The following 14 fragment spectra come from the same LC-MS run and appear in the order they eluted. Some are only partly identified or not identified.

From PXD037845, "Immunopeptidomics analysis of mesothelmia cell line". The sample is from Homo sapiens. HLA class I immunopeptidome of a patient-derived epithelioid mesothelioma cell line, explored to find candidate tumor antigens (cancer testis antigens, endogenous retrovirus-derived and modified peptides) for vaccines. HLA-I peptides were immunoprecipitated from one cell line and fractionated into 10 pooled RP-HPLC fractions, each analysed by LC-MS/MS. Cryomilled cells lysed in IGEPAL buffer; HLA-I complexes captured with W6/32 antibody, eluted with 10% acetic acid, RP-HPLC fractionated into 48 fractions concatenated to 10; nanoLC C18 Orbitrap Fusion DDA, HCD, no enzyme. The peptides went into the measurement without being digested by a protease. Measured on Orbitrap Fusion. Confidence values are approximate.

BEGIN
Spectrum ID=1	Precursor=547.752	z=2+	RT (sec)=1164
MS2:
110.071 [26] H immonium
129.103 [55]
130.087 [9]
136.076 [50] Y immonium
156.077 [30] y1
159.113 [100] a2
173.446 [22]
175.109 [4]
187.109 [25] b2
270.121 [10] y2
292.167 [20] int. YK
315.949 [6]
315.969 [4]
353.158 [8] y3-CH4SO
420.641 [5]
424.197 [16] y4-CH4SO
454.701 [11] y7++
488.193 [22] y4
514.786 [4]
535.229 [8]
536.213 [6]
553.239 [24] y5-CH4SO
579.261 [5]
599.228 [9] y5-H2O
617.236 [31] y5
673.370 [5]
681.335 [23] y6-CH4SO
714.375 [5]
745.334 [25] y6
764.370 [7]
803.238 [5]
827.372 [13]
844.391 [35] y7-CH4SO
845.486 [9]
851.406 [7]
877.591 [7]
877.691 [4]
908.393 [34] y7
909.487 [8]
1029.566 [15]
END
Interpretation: SVYKEAM(ox)NH, 99%
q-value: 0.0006
Neutral mass: 1093.489 Da

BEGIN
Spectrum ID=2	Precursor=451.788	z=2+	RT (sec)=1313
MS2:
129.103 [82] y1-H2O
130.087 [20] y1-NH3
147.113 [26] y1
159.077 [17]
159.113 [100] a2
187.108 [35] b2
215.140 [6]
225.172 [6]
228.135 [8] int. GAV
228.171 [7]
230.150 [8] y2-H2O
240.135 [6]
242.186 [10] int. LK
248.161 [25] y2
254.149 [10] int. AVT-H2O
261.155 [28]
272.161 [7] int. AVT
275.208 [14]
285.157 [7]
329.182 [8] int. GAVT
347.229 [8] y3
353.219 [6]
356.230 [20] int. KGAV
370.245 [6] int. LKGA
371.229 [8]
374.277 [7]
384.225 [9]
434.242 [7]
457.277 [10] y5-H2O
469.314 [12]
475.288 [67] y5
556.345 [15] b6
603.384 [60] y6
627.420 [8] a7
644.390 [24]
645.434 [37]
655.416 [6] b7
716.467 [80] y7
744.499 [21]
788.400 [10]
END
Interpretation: SVLKGAVTK, 99%
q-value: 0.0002
Neutral mass: 901.561 Da

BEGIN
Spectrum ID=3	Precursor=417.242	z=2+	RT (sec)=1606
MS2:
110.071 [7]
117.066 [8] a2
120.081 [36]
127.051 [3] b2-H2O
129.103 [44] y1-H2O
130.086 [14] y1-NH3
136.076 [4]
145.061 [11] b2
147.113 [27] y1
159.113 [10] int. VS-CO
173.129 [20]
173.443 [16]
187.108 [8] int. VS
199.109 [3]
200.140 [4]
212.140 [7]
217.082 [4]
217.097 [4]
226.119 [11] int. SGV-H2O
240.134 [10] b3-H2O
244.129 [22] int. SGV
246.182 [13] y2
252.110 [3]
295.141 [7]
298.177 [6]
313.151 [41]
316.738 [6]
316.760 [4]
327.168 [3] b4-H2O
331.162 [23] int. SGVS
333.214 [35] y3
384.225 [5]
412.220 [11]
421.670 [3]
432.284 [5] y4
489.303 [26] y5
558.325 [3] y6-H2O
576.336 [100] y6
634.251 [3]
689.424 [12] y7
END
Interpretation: GSISGVSVK, 99%
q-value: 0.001
Neutral mass: 832.469 Da

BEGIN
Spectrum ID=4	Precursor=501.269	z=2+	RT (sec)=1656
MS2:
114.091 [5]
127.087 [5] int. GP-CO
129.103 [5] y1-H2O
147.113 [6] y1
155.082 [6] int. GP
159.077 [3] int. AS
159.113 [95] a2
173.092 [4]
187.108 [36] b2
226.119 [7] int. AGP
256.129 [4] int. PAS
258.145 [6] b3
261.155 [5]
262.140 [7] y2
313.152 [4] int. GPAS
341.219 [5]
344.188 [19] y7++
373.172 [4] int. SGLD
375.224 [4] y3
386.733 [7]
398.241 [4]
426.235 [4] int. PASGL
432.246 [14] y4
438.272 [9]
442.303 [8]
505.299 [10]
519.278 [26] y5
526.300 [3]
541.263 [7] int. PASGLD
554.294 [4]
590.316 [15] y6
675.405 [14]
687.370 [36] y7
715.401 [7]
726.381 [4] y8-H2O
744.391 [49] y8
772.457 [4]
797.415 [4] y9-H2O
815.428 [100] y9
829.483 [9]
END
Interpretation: SVAGPASGLDK, 99%
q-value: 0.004
Neutral mass: 1000.523 Da

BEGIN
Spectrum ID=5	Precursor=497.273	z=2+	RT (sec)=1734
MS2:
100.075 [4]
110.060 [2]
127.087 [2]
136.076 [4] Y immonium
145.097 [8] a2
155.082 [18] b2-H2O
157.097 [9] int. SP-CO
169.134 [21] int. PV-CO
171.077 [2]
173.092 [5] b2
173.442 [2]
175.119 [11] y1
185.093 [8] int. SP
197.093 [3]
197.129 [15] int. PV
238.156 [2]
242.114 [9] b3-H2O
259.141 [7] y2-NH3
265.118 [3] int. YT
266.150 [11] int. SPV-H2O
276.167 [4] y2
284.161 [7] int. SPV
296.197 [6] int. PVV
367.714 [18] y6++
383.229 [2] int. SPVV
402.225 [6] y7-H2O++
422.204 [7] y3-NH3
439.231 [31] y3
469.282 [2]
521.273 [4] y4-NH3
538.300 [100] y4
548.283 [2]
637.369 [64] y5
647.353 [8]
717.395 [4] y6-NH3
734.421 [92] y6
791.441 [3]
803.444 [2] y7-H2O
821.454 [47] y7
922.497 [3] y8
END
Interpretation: ATSPVVYTR, 99%
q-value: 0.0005
Neutral mass: 992.531 Da

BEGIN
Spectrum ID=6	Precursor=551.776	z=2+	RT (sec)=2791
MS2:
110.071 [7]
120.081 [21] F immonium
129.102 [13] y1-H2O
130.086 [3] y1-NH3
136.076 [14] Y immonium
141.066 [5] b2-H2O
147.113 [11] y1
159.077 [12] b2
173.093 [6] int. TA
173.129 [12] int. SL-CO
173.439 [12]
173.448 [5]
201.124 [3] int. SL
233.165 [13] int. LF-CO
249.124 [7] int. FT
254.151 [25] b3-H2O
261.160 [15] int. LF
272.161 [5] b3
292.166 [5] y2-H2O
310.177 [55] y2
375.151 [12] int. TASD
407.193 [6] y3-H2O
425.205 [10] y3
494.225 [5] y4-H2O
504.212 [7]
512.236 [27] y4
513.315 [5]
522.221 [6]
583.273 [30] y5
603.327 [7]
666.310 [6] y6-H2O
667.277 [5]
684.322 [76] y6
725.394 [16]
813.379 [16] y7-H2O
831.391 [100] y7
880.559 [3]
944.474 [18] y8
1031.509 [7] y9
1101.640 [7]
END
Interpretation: ASLFTASDYK, 99%
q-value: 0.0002
Neutral mass: 1101.537 Da

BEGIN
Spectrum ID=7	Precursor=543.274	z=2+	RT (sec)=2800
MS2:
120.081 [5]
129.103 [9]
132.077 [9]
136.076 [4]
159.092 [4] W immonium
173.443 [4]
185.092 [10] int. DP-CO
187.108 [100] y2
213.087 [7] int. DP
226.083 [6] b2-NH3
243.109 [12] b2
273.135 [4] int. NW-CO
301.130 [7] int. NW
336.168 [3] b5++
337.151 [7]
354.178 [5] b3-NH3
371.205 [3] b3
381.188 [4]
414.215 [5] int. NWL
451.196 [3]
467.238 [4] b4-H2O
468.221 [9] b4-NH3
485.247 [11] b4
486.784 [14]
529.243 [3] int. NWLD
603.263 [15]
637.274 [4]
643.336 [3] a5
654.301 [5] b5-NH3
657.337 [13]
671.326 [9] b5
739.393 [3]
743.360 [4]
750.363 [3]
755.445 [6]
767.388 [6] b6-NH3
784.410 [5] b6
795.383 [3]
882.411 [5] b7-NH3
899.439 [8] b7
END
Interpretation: NQKNWLDPA, 99%
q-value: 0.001
Neutral mass: 1084.533 Da

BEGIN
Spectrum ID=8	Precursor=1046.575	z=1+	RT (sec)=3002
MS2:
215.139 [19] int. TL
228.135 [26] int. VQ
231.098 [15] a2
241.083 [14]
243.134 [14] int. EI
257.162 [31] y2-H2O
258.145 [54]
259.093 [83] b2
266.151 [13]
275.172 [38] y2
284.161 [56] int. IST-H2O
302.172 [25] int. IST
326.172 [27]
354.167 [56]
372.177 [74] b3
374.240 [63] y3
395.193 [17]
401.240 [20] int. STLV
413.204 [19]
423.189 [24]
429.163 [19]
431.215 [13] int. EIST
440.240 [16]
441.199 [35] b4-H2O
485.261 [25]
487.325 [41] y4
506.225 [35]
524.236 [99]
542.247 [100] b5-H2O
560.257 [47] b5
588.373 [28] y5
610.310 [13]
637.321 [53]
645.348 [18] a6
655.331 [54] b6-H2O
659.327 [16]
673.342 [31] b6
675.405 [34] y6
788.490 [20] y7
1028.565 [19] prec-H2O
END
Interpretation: EEISTLVQK, 99%
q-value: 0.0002
Neutral mass: 1045.568 Da

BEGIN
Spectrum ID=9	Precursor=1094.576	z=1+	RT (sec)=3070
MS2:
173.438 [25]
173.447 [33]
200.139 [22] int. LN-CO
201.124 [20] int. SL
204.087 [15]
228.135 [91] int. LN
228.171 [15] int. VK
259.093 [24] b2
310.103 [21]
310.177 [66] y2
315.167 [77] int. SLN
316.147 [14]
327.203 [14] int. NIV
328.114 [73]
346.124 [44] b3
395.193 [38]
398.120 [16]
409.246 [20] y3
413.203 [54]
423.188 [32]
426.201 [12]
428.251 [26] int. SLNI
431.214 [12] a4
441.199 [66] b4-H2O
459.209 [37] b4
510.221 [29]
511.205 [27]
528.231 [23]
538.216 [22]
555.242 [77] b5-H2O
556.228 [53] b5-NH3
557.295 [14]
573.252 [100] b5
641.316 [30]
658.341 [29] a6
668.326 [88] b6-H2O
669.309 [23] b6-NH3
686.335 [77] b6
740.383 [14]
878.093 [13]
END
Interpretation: EESLNIVKY, 99%
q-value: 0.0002
Neutral mass: 1093.569 Da

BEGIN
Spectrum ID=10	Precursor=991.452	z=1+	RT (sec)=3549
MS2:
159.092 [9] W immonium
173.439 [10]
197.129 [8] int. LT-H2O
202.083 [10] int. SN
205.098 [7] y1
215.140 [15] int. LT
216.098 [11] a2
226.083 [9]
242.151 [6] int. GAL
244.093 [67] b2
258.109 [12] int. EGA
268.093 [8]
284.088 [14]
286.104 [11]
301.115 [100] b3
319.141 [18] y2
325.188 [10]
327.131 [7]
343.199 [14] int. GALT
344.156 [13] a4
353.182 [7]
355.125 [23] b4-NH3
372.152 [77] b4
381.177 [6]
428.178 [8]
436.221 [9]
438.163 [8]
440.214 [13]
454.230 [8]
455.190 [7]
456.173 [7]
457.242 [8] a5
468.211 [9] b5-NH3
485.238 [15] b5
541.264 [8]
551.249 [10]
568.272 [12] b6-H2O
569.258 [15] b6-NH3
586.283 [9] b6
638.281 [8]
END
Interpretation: NEGALTSNW, 99%
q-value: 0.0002
Neutral mass: 990.445 Da

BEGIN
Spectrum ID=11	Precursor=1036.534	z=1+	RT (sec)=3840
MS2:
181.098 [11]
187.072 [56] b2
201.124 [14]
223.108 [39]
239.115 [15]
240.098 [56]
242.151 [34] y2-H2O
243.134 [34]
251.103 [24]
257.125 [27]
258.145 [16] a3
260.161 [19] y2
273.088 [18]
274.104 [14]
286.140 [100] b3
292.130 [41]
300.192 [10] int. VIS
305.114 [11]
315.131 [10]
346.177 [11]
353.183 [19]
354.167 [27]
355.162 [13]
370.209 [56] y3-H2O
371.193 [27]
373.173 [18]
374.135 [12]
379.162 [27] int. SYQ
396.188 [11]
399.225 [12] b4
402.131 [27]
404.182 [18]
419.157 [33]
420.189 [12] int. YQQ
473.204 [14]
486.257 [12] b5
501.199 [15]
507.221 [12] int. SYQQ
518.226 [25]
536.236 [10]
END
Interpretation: GEVISYQQL, 80% / ADVLSQYQL, 20%
The fragments do not clearly separate these candidates.
Neutral mass: 1035.527 Da

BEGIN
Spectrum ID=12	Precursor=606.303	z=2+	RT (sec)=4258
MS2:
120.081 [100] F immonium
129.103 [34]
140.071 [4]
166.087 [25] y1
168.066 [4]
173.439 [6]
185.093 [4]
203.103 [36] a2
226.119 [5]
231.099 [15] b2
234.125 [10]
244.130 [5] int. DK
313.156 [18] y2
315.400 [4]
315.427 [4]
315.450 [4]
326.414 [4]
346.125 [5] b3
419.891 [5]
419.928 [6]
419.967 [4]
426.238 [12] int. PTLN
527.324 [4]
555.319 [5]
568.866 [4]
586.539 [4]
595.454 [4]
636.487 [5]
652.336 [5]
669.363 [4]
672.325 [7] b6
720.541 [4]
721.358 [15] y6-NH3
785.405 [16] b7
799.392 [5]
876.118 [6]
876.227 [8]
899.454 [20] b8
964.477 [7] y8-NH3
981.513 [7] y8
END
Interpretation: TEDKPTLNFF, 99%
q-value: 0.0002
Neutral mass: 1210.591 Da

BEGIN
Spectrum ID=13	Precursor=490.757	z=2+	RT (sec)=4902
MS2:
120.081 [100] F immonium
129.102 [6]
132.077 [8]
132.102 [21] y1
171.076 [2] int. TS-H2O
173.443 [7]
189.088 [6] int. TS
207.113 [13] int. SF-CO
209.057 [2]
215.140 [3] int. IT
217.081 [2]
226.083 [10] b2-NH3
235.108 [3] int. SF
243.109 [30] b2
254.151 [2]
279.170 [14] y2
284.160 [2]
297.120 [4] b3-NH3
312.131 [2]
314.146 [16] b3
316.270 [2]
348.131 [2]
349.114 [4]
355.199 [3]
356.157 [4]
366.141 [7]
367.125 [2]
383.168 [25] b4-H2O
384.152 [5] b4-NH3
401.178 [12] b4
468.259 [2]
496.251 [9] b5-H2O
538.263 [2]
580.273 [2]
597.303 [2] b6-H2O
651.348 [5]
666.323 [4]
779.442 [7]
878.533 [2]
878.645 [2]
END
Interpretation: NQASITSFL, 99%
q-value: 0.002
Neutral mass: 979.499 Da

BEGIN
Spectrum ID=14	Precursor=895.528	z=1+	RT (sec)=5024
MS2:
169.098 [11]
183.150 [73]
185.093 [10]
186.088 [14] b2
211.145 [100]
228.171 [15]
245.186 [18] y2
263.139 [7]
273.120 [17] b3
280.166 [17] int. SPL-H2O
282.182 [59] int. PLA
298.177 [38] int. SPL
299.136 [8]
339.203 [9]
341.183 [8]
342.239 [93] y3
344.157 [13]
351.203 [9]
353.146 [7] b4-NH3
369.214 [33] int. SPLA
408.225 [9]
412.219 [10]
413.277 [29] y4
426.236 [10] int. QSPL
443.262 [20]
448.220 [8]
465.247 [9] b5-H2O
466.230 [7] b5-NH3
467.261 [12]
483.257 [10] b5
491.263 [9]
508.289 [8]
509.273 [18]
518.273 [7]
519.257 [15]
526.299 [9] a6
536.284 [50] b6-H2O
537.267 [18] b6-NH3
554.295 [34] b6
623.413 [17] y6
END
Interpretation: GQSPLAPLL, 98%
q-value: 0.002
Neutral mass: 894.521 Da